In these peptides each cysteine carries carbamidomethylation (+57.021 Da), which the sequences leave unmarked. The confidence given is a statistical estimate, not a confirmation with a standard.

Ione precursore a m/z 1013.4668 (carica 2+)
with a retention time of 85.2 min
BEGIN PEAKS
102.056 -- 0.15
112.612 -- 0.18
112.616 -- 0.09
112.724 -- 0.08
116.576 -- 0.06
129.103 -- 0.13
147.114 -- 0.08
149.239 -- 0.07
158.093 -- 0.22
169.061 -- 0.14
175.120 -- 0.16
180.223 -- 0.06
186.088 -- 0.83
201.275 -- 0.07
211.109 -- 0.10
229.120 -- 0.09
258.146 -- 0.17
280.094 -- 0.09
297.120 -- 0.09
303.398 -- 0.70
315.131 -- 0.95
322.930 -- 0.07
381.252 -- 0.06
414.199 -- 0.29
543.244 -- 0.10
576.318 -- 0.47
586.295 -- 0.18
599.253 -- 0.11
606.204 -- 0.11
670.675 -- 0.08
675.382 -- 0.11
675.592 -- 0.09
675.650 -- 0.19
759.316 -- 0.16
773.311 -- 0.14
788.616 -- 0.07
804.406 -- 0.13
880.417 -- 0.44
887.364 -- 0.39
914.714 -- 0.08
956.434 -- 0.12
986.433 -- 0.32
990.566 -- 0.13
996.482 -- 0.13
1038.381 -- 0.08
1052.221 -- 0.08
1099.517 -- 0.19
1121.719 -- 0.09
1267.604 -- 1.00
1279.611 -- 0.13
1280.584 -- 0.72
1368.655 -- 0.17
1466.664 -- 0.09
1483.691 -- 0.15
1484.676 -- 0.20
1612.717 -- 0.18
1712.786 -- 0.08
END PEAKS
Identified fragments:
1267.604	y11+
315.131	b3+
186.088	b2+
887.364	y7+
986.433	y8+
414.199	b4+
158.093	a2+
1099.517	y9+
1612.717	y14+
258.146	y2-H2O+
1368.655	y12+
759.316	b7+
102.056	Imm-E
1483.691	y13+
169.061	b2-NH3+
773.311	y6+
129.103	y1-H2O+
956.434	y17++
599.253	y4+
543.244	b5+
211.109	int EV-H2O
229.120	int EV
297.120	b3-H2O+
1466.664	y13-NH3+
147.114	y1+
381.252	int PALV
Leading candidate: NAEVEDTPALVNSSCYEK
Probability: 99%
Alternative assignments: -
Mods: only the fixed ones
Chemical formula: C84H132N22O34S
Calculated mass: 2024.8997 Da
Precursor mass error: +9.5 ppm
Matched intensity: 55%
From protein: Glycine cleavage system H protein, mitochondrial (ppl, Q9U616)
Position in protein: 115-132
Taxon: Drosophila melanogaster
Neutral mass: 2024.919 Da

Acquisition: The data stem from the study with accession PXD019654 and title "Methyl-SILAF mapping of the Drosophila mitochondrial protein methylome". Source organism: Drosophila melanogaster. Digestion was done with trypsin. The spectra were recorded with HCD fragmentation.